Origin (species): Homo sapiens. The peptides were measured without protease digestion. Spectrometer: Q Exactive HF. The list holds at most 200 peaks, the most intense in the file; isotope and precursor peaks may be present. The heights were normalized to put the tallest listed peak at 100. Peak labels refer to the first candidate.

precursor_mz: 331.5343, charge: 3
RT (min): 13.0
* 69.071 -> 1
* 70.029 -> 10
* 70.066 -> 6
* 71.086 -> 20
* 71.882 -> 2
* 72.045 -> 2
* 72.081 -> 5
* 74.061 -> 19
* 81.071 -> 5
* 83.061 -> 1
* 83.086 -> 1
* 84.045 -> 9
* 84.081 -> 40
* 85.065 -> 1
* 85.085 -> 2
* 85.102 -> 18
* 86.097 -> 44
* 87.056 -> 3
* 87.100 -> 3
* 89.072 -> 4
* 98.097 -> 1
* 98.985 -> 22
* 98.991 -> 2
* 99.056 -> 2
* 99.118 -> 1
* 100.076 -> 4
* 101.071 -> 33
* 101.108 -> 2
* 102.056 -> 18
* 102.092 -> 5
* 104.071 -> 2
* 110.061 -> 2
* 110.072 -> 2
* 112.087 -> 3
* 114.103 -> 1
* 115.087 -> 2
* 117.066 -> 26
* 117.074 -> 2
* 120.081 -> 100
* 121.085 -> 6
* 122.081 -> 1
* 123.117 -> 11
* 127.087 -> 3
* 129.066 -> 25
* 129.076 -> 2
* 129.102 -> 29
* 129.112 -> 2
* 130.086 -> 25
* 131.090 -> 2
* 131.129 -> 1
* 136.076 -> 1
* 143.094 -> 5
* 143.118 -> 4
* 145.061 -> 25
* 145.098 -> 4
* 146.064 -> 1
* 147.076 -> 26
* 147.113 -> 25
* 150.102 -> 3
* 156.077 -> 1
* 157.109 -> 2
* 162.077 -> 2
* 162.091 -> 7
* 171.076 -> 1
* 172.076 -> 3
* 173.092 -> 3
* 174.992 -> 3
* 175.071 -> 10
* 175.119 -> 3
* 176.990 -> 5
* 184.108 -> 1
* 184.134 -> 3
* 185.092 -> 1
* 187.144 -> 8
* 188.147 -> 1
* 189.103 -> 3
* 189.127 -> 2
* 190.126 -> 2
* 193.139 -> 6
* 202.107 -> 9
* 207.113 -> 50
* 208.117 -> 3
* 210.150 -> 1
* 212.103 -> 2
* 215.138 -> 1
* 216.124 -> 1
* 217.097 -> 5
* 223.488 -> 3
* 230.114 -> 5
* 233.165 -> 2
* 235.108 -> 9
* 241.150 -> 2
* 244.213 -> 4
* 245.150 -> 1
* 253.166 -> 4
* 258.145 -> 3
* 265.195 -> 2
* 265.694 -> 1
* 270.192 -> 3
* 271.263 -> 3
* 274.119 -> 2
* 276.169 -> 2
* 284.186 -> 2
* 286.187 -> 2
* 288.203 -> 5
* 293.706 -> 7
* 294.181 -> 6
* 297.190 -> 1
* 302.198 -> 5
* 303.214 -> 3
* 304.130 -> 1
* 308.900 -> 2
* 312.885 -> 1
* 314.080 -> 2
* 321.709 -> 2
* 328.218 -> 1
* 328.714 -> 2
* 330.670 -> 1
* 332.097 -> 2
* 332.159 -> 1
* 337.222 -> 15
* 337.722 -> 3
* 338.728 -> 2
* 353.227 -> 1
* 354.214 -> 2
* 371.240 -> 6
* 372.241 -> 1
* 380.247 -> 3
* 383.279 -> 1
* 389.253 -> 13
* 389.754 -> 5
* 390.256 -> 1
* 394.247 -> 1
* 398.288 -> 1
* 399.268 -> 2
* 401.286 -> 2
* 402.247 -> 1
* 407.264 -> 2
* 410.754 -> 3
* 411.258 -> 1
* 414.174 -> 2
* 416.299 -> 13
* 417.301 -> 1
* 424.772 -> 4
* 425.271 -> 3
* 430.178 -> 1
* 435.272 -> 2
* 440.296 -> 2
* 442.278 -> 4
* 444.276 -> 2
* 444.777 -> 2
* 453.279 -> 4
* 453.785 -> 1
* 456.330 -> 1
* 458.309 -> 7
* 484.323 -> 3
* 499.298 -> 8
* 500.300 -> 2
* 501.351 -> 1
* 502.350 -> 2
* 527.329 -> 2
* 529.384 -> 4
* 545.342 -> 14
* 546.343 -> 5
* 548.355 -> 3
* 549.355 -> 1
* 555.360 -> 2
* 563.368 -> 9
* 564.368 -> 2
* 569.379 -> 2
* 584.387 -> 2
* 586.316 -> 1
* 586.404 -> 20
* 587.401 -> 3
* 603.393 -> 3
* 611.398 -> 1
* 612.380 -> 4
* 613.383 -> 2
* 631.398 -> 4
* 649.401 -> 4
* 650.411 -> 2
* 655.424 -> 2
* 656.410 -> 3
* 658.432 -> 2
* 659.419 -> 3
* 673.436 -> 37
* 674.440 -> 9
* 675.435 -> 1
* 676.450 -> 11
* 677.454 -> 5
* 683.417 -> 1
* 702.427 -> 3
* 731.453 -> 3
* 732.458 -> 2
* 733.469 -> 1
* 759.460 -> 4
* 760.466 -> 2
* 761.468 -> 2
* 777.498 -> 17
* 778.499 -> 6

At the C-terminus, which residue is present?
K = lysine.

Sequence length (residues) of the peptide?
Residues: 9.

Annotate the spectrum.
mz,ion
74.061,y1 2+
84.081,Imm-K-NH3
85.085,Imm-K-NH3 M+1
86.097,Imm-L/I
87.100,Imm-L/I M+1
101.108,Imm-K
112.087,Imm-R-NH3
117.066,a2
120.081,Imm-F
121.085,Imm-F M+1
129.102,y1-H2O
130.086,y1-NH3
131.090,y1-NH3 M+1
145.061,b2
146.064,b2 M+1
147.113,y1
212.103,internal GAT-H2O
230.114,internal GAT
276.169,y2-H2O
294.181,y2
371.240,internal TIR
372.241,internal TIR M+1
380.247,y6-H2O 2+
383.279,internal IRI
389.253,y6 2+
389.754,y6 2+ M+1
390.256,y6 2+ M+2
407.264,y3
424.772,y7 2+
425.271,y7 2+ M+1
442.278,internal ATIR
444.276,y8-H2O 2+
444.777,y8-H2O 2+ M+1
453.279,y8 2+
453.785,y8 2+ M+1
484.323,internal TIRI
563.368,y4
564.368,y4 M+1
659.419,y5-NH3
676.450,y5
677.454,y5 M+1
777.498,y6
778.499,y6 M+1

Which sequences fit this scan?
SGATIRIFK (very high)

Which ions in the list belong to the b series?
b2.

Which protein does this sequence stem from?
Serine palmitoyltransferase 2 (SPTLC2, O15270), residues 273 to 281 (not unique: other genes encoding it, 1).

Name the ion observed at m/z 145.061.
At m/z 145.061 the ion is b2, which denotes the first 2 residues (SG), charge 1+.

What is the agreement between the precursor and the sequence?
The error is -0.4 ppm, given a calculated m/z of 331.5344.